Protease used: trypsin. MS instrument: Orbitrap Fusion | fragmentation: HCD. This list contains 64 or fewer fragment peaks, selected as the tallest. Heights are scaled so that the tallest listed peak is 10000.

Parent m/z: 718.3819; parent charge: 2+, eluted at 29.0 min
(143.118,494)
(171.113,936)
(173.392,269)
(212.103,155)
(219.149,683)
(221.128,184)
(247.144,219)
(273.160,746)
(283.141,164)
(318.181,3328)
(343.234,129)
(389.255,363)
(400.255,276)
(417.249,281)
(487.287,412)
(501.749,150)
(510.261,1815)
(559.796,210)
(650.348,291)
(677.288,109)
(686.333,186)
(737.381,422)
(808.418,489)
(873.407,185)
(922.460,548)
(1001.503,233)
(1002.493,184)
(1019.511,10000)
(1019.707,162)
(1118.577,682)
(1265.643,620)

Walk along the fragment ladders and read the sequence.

In neutral form, the 2+ precursor at m/z 718.3819 has a mass of 1434.749 Da.

y-ion ladder, read starting at the C-terminus, from H2O plus a proton (19.018):
y? 343.234: +324.216 = residues left unassigned
y? 400.255: +57.021 = G
y? 487.287: +87.032 = S
y? 650.348: +163.061 = Y
y? 737.381: +87.033 = S
y? 808.418: +71.037 = A
y? 922.460: +114.042 = N
y? 1019.511: +97.051 = P
y? 1118.577: +99.066 = V
y? 1265.643: +147.066 = F
The gap from the last y ion to the whole peptide (MH+) is 170.11, which corresponds to a gap that fits A + V, or G + L/I (order open)

The b ions, taken from the N-terminus, build up from a proton (1.007):
b2 171.113: +170.106 = a gap that fits A + V, or G + L/I (order open)
b3 318.181: +147.068 = F
b4 417.249: +99.068 = V

Combined: [170.106]FVPNASYSG[324.216]. These steps give only the mass of each gap.

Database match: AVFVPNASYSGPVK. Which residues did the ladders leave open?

Gap 170.106 -> AV (170.106)
Gap 324.216 -> PVK (324.216)
Total: 1434.751 Da calculated, 1434.749 Da from the precursor.

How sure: 99%
Labelled peaks:
ion	m/z
y(3)	343.234
y(4)	400.255
y(5)	487.287
y(6)	650.348
y(7)	737.381
y(8)	808.418
y(9)	922.460
y(10)	1019.511
y(10)^2	510.261
y(11)	1118.577
y(11)^2	559.796
y(12)	1265.643
b(2)	171.113
b(3)	318.181
b(4)	417.249
y(10)-H2O	1001.503
y(10)-NH3	1002.493
y(10)-NH3^2	501.749
a(2)	143.118
a(4)	389.255
int PN	212.103
int VF-CO	219.149
int VF	247.144
int PNA	283.141